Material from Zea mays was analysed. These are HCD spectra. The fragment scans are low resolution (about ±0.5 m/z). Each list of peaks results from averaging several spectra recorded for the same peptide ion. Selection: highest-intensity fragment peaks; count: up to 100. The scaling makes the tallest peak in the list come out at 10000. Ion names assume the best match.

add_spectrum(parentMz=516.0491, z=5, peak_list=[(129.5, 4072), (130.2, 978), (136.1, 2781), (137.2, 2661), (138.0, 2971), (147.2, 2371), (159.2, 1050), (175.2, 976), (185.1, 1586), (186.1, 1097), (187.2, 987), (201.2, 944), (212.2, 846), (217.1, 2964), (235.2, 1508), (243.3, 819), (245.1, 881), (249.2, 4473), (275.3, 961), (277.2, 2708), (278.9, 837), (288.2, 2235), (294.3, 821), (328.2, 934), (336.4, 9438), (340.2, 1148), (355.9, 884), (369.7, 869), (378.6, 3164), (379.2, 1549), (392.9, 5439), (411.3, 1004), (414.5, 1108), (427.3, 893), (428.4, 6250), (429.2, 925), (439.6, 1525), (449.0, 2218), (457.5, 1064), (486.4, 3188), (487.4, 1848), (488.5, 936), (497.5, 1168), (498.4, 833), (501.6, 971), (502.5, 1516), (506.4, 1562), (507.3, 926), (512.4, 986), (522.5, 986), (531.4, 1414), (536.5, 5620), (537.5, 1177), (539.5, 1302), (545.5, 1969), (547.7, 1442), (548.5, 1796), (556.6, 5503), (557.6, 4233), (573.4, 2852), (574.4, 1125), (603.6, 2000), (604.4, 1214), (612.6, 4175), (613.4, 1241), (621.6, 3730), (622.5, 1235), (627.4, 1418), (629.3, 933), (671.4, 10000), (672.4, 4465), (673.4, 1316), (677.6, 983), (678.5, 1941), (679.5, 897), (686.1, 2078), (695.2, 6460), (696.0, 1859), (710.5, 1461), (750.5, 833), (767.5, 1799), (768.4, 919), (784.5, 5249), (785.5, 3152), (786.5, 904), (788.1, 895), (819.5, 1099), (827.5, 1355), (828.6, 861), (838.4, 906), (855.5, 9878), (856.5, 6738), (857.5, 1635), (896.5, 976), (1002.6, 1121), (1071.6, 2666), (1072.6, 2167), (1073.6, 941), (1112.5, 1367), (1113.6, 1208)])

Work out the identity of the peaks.
y_1+ +K 147.2 | y_2+ +K 275.3 | y_4+ +PN 486.4 | y_5+ +S 573.4 | y_6+ +H 710.5 | y_7+ +G 767.5 | y_8+ +E 896.5 | y_10+ +TD 1112.5 | y_11++ +E 621.6 | y_12++ +F 695.2 | y_14++ +SV 788.1 | b_2+ +RH 294.3 | b_4++ +FD 278.9 | b_5+ +D 671.4 | b_5++ 336.4 | b_6+ +I 784.5 | b_6++ 392.9 | b_7+ +A 855.5 | b_7++ 428.4 | b_9++ +FS 545.5 | b_2-NH3+ 277.2 | b_9-H2O+ 1071.6 | a_7+ 827.5 | b_8+ or b_17++ 1002.6 | y_5+ isotope 574.4 | b_5+ isotope 672.4 | y_7+ isotope 768.4 | b_6+ isotope 785.5 | b_7+ isotope 856.5 | y_10+ isotope 1113.6

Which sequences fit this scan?
RHFDDIAFSVFETDEGHSPNKK
Match probability: 99%
Competing matches: nothing close

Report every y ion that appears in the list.
y1, y2, y4, y5, y6, y7, y8, y10, y11, y12 and y14.

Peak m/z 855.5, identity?
The signal at m/z 855.5 corresponds to b_7+, namely the first 7 residues (RHFDDIA), charge 1+.

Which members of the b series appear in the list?
b2, b4, b5, b6, b7 and b9.